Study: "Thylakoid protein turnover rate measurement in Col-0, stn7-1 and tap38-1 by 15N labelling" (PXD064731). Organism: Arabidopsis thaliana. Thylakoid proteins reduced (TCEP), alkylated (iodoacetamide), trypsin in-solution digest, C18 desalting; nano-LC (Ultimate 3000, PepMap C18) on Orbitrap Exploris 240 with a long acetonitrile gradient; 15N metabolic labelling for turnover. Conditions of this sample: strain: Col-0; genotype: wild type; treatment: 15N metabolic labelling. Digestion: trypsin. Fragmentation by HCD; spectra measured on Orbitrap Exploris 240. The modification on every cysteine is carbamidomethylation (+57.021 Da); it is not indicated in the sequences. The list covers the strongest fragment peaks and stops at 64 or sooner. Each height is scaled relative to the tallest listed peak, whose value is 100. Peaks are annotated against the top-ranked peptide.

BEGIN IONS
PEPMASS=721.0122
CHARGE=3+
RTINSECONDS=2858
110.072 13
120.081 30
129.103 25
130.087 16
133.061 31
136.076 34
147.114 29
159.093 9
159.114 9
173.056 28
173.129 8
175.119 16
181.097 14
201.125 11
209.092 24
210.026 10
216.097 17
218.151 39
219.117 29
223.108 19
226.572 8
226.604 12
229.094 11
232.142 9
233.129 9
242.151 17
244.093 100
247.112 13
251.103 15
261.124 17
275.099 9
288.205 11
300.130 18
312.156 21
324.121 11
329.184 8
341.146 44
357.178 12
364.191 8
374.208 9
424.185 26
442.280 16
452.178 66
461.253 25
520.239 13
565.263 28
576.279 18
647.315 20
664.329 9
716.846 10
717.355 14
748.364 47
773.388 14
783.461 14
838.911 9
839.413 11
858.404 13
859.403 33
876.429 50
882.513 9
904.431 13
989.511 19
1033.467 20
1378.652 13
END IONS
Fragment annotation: y1 at 175.119; y2 at 232.142; y7 at 904.431; y8 at 1033.467; y12²⁺ at 716.846; y13²⁺ at 773.388; y14²⁺ at 838.911; b2 at 173.056; b3 at 244.093; b4 at 357.178; y9-NH3²⁺ at 565.263; a3 at 216.097; a4 at 329.184; int GAL at 242.151; int NIEY at 520.239; imm. H at 110.072; imm. Y at 136.076; y14²⁺ 13C at 839.413
ID: DGALQMLATNIEYDEHKGR (confidence 0.90)
Modified residues: none; Elemental formula: C91H145N27O32S; Calculated mass: 2160.0270 Da; Precursor mass error: -5.6 ppm; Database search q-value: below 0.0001; Measured neutral mass: 2160.015 Da; Stretches of unproven order: D1-G2, A8-I11, Y13-K17